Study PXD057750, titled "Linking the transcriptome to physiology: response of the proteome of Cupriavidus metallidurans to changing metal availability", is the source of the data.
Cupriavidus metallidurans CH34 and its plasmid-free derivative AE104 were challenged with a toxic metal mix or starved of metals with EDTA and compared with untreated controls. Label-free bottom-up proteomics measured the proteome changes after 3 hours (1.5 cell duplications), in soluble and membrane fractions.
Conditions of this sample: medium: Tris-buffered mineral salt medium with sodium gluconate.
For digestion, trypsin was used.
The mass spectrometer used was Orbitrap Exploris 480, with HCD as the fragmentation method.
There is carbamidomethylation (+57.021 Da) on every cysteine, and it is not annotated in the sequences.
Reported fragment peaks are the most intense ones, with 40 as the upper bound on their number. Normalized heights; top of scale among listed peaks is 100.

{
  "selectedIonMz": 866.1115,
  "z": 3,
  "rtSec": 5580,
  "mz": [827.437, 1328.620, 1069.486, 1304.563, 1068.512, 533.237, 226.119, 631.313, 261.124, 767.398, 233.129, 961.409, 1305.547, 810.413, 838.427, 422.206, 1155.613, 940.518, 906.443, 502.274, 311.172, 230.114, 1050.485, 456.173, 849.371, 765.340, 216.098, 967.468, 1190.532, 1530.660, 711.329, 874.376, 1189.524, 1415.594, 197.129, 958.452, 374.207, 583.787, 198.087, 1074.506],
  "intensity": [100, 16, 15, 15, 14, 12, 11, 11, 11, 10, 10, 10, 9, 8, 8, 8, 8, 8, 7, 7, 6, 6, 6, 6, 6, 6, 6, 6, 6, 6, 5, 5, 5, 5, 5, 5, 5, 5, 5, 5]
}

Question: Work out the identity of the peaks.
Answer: 374.207 -> y3, 502.274 -> y4, 631.313 -> y5, 827.437 -> y7, 940.518 -> y8, 1155.613 -> y10, 767.398 -> b7, 838.427 -> b8, 967.468 -> b9, 1068.512 -> b10, 1328.620 -> b12, 810.413 -> y7-NH3, 1050.485 -> b10-H2O, 197.129 -> int. PV, 198.087 -> int. NT-H2O, 216.098 -> int. NT, 226.119 -> int. QP, 230.114 -> int. TQ, 233.129 -> int. PY-CO, 261.124 -> int. PY

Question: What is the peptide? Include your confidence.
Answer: GVTQPFHAETPYINTIPVEQQAR
Confidence: almost certain, 99%
Runners-up: -

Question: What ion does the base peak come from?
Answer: m/z 827.437 is labelled y7, which refers to the last 7 residues (PVEQQAR), charge 1+.